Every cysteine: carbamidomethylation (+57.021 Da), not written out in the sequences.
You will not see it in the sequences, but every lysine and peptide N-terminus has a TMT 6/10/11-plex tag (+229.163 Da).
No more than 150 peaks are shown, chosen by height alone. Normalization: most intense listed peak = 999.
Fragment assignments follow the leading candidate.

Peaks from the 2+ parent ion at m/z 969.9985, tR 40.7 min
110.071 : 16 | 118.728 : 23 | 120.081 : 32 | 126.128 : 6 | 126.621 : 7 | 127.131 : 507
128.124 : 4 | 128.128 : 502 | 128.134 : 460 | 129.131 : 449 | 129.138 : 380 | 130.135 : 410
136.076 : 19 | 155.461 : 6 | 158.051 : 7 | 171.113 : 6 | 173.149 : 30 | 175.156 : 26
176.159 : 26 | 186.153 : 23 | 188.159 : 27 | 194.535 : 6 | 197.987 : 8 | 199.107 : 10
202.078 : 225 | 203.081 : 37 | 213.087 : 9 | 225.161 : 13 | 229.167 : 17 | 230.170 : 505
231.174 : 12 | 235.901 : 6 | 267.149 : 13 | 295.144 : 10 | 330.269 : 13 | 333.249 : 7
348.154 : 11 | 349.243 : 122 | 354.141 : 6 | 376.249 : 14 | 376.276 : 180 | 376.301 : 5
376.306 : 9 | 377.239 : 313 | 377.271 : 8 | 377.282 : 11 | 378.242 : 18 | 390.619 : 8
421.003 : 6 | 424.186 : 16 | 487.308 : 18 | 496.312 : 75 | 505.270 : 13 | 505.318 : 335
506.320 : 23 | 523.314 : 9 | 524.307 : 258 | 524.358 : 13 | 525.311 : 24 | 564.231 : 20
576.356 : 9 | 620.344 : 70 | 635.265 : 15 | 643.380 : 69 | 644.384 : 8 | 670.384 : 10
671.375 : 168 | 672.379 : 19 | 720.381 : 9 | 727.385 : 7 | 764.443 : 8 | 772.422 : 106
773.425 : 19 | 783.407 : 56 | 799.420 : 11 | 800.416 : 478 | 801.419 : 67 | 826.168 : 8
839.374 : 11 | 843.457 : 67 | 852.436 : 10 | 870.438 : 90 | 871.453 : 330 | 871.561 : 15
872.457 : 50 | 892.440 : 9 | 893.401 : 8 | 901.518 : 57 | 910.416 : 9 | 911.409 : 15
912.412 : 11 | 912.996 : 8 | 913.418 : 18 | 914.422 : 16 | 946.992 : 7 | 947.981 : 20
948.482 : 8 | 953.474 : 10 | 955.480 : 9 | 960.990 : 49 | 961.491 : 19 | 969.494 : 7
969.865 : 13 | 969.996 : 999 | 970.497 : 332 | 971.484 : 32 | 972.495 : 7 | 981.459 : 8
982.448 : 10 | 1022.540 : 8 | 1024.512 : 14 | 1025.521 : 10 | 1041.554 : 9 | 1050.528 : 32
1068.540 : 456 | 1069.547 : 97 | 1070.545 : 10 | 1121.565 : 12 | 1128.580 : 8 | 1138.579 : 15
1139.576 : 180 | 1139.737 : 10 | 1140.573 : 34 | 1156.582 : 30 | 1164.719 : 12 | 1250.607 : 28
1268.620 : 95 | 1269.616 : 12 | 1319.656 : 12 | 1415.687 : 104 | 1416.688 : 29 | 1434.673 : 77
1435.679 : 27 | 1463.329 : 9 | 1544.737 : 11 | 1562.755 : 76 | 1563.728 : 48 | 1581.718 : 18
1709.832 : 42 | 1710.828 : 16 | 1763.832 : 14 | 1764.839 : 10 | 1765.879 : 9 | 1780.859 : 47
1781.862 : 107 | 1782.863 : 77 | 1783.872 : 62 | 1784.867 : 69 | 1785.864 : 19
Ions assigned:
mz,ion
376.276,y1
505.318,y2
620.344,y3
783.407,y4
870.438,y5
1068.540,y7
1139.576,y8
1268.620,y9
1415.687,y10
1562.755,y11
377.239,b1
524.307,b2
671.375,b3
800.416,b4
871.453,b5
1156.582,b8
1319.656,b9
1434.673,b10
1563.728,b11
487.308,y2-H2O
852.436,y5-H2O
953.474,y6-H2O
1050.528,y7-H2O
1121.565,y8-H2O
1250.607,y9-H2O
1544.737,y11-H2O
1138.579,b8-H2O
349.243,a1
496.312,a2
643.380,a3
772.422,a4
843.457,a5
960.990,precursor-H2O++
969.996,precursor++
171.113,internal-PT-CO
199.107,internal-PT
267.149,internal-FF-CO
295.144,internal-FF
348.154,internal-FEA
424.186,internal-FFE
564.231,internal-PTSYD
120.081,immonium F
136.076,immonium Y
230.170,whole tag
126.128,reporter
127.131,reporter
128.124,reporter
128.128,reporter
128.134,reporter
129.131,reporter
129.138,reporter
130.135,reporter
231.174,whole tag M+1
378.242,b1 M+1
506.320,y2 M+1
525.311,b2 M+1
644.384,a3 M+1
672.379,b3 M+1
773.425,a4 M+1
801.419,b4 M+1
872.457,b5 M+1
961.491,precursor-H2O++ M+1
970.497,precursor++ M+1
1069.547,y7 M+1
1070.545,y7 M+2
1140.573,y8 M+1
1269.616,y9 M+1
1416.688,y10 M+1
1435.679,b10 M+1
Possible identities:
- FFFEAPTSYDEK [0.99]
Modified residues: only the fixed ones
Molecular formula: C87[13C]8H133N15[15N]2O26
Monoisotopic mass: 1937.9817 Da
Explained intensity: 85%
Backbone bonds with an ion: 10 of 11
Neutral mass: 1937.982 Da

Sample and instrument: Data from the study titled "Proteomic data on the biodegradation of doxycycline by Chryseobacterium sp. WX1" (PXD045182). This sample is of Chryseobacterium sp. P567 origin. A doxycycline-degrading bacterium, Chryseobacterium sp. WX1, was studied to understand the molecular basis of doxycycline degradation. Cells were grown in triplicate in degradation medium with or without doxycycline (50 mg/L) for 24 h, and proteomes were compared by TMT-labelled quantitative proteomics, with the pooled TMT sample fractionated into 14 runs. Recorded for this sample: strain: WX1; material: cells; time: 24 h; medium: doxycycline degradation medium. The digesting enzyme was trypsin. How were the spectra acquired? On Orbitrap Exploris 480, using HCD.